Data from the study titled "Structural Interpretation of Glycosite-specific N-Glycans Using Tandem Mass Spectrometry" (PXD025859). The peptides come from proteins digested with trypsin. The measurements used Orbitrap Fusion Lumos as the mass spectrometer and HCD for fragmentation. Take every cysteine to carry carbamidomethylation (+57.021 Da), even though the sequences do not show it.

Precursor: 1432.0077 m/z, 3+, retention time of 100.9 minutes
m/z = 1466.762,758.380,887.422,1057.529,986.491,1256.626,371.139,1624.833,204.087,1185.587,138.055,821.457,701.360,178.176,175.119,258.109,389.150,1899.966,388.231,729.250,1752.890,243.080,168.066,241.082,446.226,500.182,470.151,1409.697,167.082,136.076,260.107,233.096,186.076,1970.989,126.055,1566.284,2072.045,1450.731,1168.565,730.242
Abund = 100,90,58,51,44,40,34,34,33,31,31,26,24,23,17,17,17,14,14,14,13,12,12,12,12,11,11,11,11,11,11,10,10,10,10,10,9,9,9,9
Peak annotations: 136.08 -> immonium Y; 175.12 -> y1; 233.10 -> a2; 243.08 -> b2-H2O; 258.11 -> internal QE; 260.11 -> internal MQ; 371.14 -> b3-H2O; 388.23 -> y3; 389.15 -> b3; 500.18 -> b4-H2O; 701.36 -> y6; 729.25 -> b6-H2O; 730.24 -> b6-NH3; 758.38 -> y7; 887.42 -> y8; 986.49 -> y9; 1057.53 -> y10; 1168.57 -> y11-NH3; 1185.59 -> y11; 1256.63 -> y12; 1409.70 -> y26++; 1466.76 -> y14; 1624.83 -> y16; 1752.89 -> y17; 1899.97 -> y18; 1970.99 -> y19; 2072.05 -> y20
Candidate: EMQENDASMQNVVFDYLHATAFQGTPLAQAVEGPSENVR, probability 90%
Monoisotopic mass: 4292.9743 Da; Mass error: +6.3 ppm; Intensity explained: 77%; Bond coverage: 17 of 38; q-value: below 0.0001; From protein: Cytochrome b-c1 complex subunit 1, mitochondrial (Uqcrc1, Q9CZ13); Protein's organism: Mus musculus; Measured neutral mass: 4293.001 Da; Order not fixed by the main ion series: E1-Q3, E4-V13, F14-A19, G24-T25, P26-L27, P34-E36, N37-V38